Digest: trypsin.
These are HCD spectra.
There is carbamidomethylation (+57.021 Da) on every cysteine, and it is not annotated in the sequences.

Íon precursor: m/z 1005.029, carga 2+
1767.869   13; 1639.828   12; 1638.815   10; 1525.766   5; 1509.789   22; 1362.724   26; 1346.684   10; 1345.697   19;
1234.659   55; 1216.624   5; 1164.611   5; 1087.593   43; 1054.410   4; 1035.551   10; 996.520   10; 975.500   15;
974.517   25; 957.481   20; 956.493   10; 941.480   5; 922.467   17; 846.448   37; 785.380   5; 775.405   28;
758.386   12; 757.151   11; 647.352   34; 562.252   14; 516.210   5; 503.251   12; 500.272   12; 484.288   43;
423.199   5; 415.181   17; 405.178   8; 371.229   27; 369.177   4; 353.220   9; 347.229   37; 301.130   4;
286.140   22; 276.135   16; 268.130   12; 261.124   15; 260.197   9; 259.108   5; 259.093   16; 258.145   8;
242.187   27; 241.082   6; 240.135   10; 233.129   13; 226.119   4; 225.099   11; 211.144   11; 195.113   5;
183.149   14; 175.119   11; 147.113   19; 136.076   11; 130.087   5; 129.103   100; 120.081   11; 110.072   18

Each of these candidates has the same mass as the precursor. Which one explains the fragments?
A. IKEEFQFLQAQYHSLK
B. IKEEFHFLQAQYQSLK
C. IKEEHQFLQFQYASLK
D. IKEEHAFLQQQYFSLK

Answer: A

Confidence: very strong, 99%
Fragment ions: 110.072 = immonium H, 120.081 = immonium F, 129.103 = y1-H2O, 130.087 = y1-NH3, 136.076 = immonium Y, 147.113 = y1, 225.099 = int(HS), 240.135 = int(KE-H2O), 241.082 = int(EE-H2O), 242.187 = b2, 258.145 = int(KE), 259.093 = int(EE), 260.197 = y2, 276.135 = int(FQ), 301.130 = int(YH), 347.229 = y3, 353.220 = b3-H2O, 371.229 = b3, 405.178 = int(EFQ), 484.288 = y4, 500.272 = b4, 775.405 = b6, 846.448 = y7, 922.467 = b7, 956.493 = y8-H2O, 957.481 = y8-NH3, 974.517 = y8, 996.520 = prec-NH3^2+, 1035.551 = b8, 1087.593 = y9, 1234.659 = b10, 1509.789 = y12, 1525.766 = b12, 1638.815 = y13, 1639.828 = y13 M+1, 1767.869 = y14